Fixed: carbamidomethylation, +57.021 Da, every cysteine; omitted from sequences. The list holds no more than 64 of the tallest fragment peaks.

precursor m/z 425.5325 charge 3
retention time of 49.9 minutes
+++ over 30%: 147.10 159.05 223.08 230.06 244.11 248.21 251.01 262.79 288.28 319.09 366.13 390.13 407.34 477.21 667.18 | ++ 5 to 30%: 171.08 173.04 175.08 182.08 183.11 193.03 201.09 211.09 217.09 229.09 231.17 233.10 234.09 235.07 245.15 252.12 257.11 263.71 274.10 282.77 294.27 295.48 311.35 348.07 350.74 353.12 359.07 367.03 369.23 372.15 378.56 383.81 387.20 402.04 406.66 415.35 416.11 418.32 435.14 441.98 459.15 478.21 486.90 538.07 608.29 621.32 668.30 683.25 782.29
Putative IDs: {"HIDWDMSAATK": "secure"}
Precursor mass error: -0.4 ppm
Explained intensity: 43%
Backbone bonds with an ion: 8 of 10
Species: Filifactor alocis
Explained peaks: y1+ (147.10), imm(W) (159.05), a2+ (223.08), b2-H2O+ (233.10), y2+ (248.21), b2+ (251.01), y3+ (319.09), b3-H2O+ (348.07), b3+ (366.13), y4-H2O+ (372.15), y4+ (390.13), y5+ (477.21), y5+ isotope (478.21), y6+ (608.29), b5+ (667.18), b5+ isotope (668.30)

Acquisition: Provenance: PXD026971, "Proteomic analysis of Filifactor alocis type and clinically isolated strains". This sample is of Filifactor alocis origin. Sample conditions: material: cells; medium: fastidious anaerobe agar; time: 3 days; extract: tryptic digest (PreOmics iST). Peptides were produced with trypsin as the protease. Precursors were fragmented using HCD; instrument: Orbitrap Fusion. Fragment tolerance: 0.5 m/z.